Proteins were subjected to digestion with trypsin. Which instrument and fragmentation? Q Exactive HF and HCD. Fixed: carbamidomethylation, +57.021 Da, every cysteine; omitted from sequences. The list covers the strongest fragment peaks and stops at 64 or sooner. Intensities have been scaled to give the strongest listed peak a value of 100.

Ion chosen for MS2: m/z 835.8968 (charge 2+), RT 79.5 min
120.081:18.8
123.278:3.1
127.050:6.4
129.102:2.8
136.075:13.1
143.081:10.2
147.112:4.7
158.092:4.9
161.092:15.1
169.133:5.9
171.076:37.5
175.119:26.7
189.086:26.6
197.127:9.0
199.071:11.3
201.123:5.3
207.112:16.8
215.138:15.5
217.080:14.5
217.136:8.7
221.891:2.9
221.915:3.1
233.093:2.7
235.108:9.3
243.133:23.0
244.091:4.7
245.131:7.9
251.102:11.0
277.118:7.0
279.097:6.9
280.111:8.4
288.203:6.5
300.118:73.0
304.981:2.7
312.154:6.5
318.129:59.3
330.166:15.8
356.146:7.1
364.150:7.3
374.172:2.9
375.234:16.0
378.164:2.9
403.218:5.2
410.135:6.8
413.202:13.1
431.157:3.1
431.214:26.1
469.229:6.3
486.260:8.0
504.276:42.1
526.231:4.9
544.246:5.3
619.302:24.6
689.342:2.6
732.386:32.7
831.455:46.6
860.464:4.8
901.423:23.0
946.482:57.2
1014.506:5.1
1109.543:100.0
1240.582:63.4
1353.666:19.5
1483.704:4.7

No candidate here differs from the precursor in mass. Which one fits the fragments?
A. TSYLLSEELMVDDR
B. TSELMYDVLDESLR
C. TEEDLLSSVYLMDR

Answer: B (TSELMYDVLDESLR). Compare the matched b and y ions: 2 for A, 14 for B and 1 for C.

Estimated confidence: 99%
Explained peaks:
imm(Y)	136.075
y1-NH3	158.092
a2	161.092
b2-H2O	171.076
y1	175.119
b2	189.086
internal-SE-H2O	199.071
internal-SL	201.123
internal-EL-CO	215.138
internal-SE	217.080
internal-LM-CO	217.136
internal-EL	243.133
internal-LM	245.131
internal-YD-CO	251.102
internal-YD	279.097
y2	288.203
b3-H2O	300.118
internal-SEL-H2O	312.154
b3	318.129
internal-SEL	330.166
internal-ELM	374.172
y3	375.234
internal-YDV	378.164
a4	403.218
internal-MYD	410.135
b4-H2O	413.202
b4	431.214
y4	504.276
b5-H2O	544.246
y5	619.302
y6	732.386
y7	831.455
y8	946.482
y9	1109.543
y10	1240.582
y11	1353.666